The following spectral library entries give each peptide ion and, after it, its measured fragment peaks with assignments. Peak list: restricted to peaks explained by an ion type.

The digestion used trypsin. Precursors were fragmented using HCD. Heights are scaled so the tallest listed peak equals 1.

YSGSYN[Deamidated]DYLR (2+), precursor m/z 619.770
	136.076 1.000 imm(Y)
	158.092 0.066 y1-NH3
	175.119 0.245 y1
	223.108 0.158 a2
	451.266 0.169 y3
	566.294 0.141 y4
	681.320 0.098 y5
	844.384 0.085 y6
	988.436 0.234 y8
	1075.469 0.152 y9
Match probability: 99%